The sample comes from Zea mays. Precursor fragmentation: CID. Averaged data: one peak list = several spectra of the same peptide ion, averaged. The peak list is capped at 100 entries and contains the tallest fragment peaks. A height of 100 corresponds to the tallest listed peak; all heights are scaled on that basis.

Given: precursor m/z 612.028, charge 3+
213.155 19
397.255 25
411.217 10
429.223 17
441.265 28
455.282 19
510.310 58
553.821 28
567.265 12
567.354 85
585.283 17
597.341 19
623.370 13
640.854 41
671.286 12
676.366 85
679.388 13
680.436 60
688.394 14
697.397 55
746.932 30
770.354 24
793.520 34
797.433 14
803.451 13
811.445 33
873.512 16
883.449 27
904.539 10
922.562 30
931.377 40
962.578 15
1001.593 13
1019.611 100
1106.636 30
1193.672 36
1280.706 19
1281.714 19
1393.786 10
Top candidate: VLEVLSSSPELLGLLHK
Confidence in the match: 99%
Modifications: none; Chemical formula: C84H144N20O25; Monoisotopic mass: 1833.0612 Da; Backbone bonds with an ion: 12 of 16
Assigned peaks: 213.155: b2, 397.255: y3, 429.223: internal EVLS, 441.265: b4, 455.282: internal LEVL, 510.310: y9²⁺, 553.821: y10²⁺, 567.354: y5, 597.341: y11²⁺, 623.370: b6-H2O, 640.854: y12²⁺, 680.436: y6, 688.394: y13-H2O²⁺, 697.397: y13²⁺, 746.932: y14²⁺, 793.520: y7, 797.433: b8-H2O, 811.445: y15²⁺, 922.562: y8, 1001.593: y9-H2O, 1019.611: y9, 1106.636: y10, 1193.672: y11, 1280.706: y12, 1281.714: y12 13C, 1393.786: y13